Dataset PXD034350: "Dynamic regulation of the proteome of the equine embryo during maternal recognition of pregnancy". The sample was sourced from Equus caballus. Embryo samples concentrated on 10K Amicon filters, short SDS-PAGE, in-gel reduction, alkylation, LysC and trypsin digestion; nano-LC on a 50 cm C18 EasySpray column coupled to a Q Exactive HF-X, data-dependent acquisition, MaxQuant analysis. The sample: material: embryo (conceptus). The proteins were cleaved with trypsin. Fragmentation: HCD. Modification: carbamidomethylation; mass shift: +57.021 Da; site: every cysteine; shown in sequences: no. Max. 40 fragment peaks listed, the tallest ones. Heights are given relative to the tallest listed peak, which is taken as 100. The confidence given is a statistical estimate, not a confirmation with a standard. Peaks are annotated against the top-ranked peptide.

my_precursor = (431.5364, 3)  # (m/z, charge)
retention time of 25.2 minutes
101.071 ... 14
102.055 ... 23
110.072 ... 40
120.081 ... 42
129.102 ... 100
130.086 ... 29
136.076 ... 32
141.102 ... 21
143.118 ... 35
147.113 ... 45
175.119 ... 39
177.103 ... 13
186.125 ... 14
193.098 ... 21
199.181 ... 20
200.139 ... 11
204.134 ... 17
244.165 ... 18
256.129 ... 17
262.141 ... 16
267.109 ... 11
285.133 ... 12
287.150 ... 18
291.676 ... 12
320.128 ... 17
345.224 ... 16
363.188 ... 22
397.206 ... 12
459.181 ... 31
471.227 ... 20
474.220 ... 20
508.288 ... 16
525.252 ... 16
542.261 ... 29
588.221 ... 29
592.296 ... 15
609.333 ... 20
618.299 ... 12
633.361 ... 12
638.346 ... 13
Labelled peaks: y1+ +K at 147.11, y2+ +D at 262.14, y3+ +T at 363.19, y5+ +TQ at 592.30, b3+ +(carb)-MFH at 459.18, b4+ +E at 588.22, y1-H2O+ at 129.10, y1-NH3+ at 130.09, y4-NH3+ at 474.22, imm. Q at 101.07, imm. E at 102.06, imm. H at 110.07, imm. F at 120.08
Proposed sequence: (carb)-MFHELTQTDK
Match probability: 85%
Runners-up: another sequence or form (confidence 15%)
Calculated mass: 1291.5867 Da
Mass error: +0.5 ppm
Share of listed intensity explained: 46%
Cleavages seen: 6 of 9
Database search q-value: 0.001
Residues the ladder does not order: M1-H3, T6-Q7